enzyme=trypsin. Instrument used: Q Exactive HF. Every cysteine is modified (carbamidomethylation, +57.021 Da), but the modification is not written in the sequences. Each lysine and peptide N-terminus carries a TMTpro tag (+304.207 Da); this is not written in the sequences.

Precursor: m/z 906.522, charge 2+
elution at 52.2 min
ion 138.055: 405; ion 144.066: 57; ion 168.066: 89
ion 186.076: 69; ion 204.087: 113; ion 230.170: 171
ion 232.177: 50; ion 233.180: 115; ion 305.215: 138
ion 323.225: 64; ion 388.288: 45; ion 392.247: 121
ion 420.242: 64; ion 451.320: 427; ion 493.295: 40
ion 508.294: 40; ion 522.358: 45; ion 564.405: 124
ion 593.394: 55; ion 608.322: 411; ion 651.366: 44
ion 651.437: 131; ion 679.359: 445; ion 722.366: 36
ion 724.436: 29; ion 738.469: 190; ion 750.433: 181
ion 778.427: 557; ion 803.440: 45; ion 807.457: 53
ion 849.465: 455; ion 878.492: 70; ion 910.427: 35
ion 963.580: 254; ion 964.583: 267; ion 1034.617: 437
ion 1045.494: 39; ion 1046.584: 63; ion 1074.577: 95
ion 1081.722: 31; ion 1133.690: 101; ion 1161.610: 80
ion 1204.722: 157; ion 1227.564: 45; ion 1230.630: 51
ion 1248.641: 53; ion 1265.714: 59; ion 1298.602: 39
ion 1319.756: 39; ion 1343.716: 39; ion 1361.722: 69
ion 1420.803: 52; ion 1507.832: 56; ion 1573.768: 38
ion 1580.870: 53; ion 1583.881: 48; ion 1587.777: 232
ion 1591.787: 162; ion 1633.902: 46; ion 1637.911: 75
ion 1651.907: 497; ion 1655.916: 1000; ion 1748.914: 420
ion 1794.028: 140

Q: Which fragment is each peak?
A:
y1 +K 451.320
y2 +L 564.405
y3 +S 651.437
y4 +S 738.469
y7 +GPA 963.580
y8 +A 1034.617
y9 +V 1133.690
y10 +A 1204.722
y11 +D 1319.756
y12 +T 1420.803
b1 +S 392.247
b2 +T 493.295
b3 +D 608.322
b4 +A 679.359
b5 +V 778.427
b6 +A 849.465
b9 +GPA 1074.577
b10 +S 1161.610
b11 +S 1248.641
b12 +L 1361.722
b11-H2O 1230.630
b12-H2O 1343.716
a4 651.366
a5 750.433
a9 1046.584
tag ion 305.215
y7 iso1 964.583

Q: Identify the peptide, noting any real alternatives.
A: STDAVAGPASSLK (99%)

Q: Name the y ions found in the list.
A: y1, y2, y3, y4, y7, y8, y9, y10, y11 and y12.